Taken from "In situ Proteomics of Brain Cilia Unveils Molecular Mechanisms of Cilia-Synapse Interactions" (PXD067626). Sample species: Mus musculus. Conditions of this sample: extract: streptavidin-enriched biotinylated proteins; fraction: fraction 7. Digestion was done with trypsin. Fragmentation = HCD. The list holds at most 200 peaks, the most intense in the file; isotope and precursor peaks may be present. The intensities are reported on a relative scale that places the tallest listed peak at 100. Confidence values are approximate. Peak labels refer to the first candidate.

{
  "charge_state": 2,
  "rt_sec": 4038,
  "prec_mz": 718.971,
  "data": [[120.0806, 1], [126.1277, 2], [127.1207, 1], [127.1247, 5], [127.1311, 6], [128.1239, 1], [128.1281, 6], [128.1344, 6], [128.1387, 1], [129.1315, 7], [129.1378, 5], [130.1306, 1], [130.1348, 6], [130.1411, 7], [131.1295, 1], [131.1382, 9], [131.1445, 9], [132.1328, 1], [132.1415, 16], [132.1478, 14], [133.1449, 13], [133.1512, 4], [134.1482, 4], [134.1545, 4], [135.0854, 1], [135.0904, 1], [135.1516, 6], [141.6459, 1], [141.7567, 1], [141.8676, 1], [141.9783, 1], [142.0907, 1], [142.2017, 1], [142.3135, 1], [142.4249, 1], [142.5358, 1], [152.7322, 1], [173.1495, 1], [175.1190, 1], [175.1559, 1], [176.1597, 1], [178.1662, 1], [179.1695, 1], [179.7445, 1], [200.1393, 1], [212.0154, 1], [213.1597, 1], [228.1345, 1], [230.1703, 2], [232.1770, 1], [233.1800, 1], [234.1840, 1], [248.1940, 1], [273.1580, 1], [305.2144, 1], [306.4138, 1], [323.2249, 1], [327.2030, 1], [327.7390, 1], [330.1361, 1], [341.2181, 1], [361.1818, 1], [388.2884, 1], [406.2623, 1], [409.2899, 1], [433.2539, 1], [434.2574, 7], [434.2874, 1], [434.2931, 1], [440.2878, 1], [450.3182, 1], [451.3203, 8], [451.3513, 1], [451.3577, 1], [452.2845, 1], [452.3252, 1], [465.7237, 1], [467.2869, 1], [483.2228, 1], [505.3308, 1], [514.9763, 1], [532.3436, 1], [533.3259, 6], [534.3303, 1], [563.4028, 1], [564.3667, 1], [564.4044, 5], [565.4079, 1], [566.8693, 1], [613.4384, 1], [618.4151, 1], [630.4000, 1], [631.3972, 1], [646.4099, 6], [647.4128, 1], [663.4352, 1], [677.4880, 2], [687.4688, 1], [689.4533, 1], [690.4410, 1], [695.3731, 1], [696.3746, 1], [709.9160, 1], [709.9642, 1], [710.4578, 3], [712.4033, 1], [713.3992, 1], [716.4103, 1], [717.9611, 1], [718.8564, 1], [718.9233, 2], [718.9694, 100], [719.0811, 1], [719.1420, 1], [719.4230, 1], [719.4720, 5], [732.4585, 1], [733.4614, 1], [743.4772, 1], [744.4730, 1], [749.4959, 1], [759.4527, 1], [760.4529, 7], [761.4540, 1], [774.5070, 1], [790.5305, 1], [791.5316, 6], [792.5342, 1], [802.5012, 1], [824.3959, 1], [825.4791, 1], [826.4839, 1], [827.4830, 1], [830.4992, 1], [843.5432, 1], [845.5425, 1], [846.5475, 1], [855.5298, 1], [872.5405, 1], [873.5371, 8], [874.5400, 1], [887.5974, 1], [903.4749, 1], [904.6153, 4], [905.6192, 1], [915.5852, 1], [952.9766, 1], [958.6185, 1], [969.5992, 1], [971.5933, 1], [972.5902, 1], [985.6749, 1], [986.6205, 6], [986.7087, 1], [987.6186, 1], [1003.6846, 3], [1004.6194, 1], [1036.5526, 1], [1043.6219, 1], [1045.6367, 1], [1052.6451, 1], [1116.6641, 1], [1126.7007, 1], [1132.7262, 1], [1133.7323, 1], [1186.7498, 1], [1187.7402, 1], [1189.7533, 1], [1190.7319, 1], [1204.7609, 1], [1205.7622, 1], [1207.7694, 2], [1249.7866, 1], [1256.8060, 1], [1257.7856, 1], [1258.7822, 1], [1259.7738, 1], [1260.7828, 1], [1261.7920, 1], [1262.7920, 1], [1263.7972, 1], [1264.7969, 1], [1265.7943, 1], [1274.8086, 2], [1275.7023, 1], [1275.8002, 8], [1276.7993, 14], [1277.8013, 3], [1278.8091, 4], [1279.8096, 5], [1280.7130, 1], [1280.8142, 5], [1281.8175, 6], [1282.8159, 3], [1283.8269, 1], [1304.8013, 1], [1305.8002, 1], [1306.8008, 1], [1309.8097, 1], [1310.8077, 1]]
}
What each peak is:
| m/z | ion |
|---|---|
| 451.3203 | y1 +K(+304.21) |
| 564.4044 | y2 +I |
| 677.4880 | y3 +I |
| 791.5316 | y4 +N |
| 904.6153 | y5 +I |
| 1003.6846 | y6 +V |
| 434.2574 | b1 +(+304.21)-E |
| 533.3259 | b2 +V |
| 646.4099 | b3 +I |
| 760.4529 | b4 +N |
| 873.5371 | b5 +I |
| 986.6205 | b6 +I |
| 434.2931 | y1-NH3 |
| 774.5070 | y4-NH3 |
| 887.5974 | y5-NH3 |
| 855.5298 | b5-H2O |
| 969.5992 | b6-NH3 |
| 406.2623 | a1 |
| 505.3308 | a2 |
| 618.4151 | a3 |
| 732.4585 | a4 |
| 845.5425 | a5 |
| 709.9642 | precursor-H2O++ |
| 710.4578 | precursor-NH3++ |
| 718.9694 | precursor++ |
| 200.1393 | int. IN-CO |
| 213.1597 | int. VI |
| 228.1345 | int. IN |
| 327.2030 | int. VIN |
| 341.2181 | int. INI |
| 440.2878 | int. VINI |
| 305.2144 | intact tag |
| 126.1277 | tag reporter |
| 127.1207 | tag reporter |
| 127.1247 | tag reporter |
| 127.1311 | tag reporter |
| 128.1239 | tag reporter |
| 128.1281 | tag reporter |
| 128.1344 | tag reporter |
| 128.1387 | tag reporter |
| 129.1315 | tag reporter |
| 129.1378 | tag reporter |
| 130.1306 | tag reporter |
| 130.1348 | tag reporter |
| 130.1411 | tag reporter |
| 131.1382 | tag reporter |
| 131.1445 | tag reporter |
| 132.1415 | tag reporter |
| 132.1478 | tag reporter |
| 133.1449 | tag reporter |
| 133.1512 | tag reporter |
| 134.1482 | tag reporter |
| 134.1545 | tag reporter |
| 135.1516 | tag reporter |
| 534.3303 | b2 iso1 |
| 565.4079 | y2 iso1 |
| 647.4128 | b3 iso1 |
| 733.4614 | a4 iso1 |
| 761.4540 | b4 iso1 |
| 792.5342 | y4 iso1 |
| 846.5475 | a5 iso1 |
| 874.5400 | b5 iso1 |
| 905.6192 | y5 iso1 |
| 987.6186 | b6 iso1 |
Suggested sequence: (+304.21)-EVINIIK(+304.21) [almost certain]
Chemical formula: C54[13C]14H119N11[15N]4O17 | Matched intensity: 78% | Bond coverage: 6 of 6 | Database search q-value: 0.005 | Protein: 4-aminobutyrate aminotransferase, mitochondrial (Abat, P61922) | Residues: 394-400 | Species: Mus musculus | Neutral mass: 1435.927 Da | Specificity: one end was not made by the enzyme | Order taken from the database: none